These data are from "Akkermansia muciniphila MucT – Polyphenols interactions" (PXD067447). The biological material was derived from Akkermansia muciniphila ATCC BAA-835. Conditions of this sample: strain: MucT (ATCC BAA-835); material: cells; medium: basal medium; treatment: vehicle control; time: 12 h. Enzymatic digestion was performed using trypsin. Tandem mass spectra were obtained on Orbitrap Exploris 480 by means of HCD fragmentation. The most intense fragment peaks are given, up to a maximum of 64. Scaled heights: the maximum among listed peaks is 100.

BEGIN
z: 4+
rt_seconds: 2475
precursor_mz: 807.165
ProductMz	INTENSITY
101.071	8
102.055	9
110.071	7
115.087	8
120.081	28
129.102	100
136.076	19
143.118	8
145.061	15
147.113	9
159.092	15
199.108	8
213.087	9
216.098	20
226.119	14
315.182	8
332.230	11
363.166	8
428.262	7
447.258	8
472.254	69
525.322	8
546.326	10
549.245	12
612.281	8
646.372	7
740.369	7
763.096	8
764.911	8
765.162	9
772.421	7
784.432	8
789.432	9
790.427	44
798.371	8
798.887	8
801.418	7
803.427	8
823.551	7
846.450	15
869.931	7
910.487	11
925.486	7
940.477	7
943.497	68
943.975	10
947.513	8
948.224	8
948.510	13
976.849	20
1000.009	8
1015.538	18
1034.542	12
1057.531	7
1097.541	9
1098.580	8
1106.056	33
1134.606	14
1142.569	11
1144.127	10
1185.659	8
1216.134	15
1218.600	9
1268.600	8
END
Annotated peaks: 129.102 is y1-H2O | 472.254 is y9++ | 943.497 is y9 | 790.427 is b7 | 1106.056 is y20++ | 120.081 is imm. F | 216.098 is b3 | 136.076 is imm. Y | 1015.538 is b9 | 145.061 is b2 | 159.092 is imm. W | 846.450 is y8 | 226.119 is internal PQ | 549.245 is b5 | 332.230 is y3 | 546.326 is y5 | 213.087 is internal PD | 1097.541 is y20-NH3++ | 789.432 is y7 | 147.113 is y1 | 102.055 is imm. E | 1218.600 is y22++ | 363.166 is b4 | 525.322 is internal WKLP | 612.281 is internal PGGWVD | 101.071 is imm. Q | 1000.009 is y18++ | 447.258 is y4 | 315.182 is internal WK | 869.931 is y16++ | 772.421 is b7-H2O | 925.486 is y9-H2O | 1057.531 is y19++
Proposed sequence: SGAFWKLPQPDLFGKYFNGEPGGWVDKGK
Confidence: very high
PTMs: none
Formula: C154H217N37O40
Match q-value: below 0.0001
Protein: Peptidase C39-like domain-containing protein (Amuc_0690, B2UPZ2)
Location: 32-60
Organism: Akkermansia muciniphila
Order not fixed by the main ion series: S1-G2, K6-L7, P8-Q9, L12-F13, G14-E20, G23-W24, K27-G28